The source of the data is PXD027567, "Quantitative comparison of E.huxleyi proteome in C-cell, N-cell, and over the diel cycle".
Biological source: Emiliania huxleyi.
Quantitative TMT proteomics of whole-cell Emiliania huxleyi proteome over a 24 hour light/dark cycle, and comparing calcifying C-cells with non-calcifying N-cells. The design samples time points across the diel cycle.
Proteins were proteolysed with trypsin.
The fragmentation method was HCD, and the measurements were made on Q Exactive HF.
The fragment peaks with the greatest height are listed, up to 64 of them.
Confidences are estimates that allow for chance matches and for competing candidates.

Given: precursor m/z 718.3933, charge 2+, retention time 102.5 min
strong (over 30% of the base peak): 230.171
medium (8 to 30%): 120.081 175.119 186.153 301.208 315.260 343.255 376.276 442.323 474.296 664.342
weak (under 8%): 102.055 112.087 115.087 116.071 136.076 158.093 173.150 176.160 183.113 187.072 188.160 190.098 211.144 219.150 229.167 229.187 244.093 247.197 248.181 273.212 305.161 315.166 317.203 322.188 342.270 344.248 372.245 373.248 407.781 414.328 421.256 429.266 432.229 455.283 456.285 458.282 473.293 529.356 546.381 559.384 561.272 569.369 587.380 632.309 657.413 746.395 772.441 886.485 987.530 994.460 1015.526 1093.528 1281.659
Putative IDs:
- [TMT6plex]-IVSQDGGEVFR (high)
Elemental formula: C60[13C]4H103N16[15N]O20
Calculated mass: 1434.7670 Da
Mass error: +3.5 ppm
Explained intensity: 64%
Backbone bonds with an ion: 9 of 10
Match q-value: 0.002
Peptide ends: one end was not made by the enzyme
Stretches of unproven order: none
Fragment assignments:
102.055 → imm(E)
112.087 → imm(R-NH3)
120.081 → imm(F)
158.093 → y1-NH3
175.119 → y1
230.171 → tag ion
244.093 → int(GGE)
305.161 → y2-NH3
315.166 → int(VSQ)
315.260 → a1
322.188 → y2
343.255 → b1
414.328 → a2
421.256 → y3
442.323 → b2
529.356 → b3
657.413 → b4
664.342 → y6
772.441 → b5
886.485 → b7
987.530 → a8
994.460 → y9
1015.526 → b8
1093.528 → y10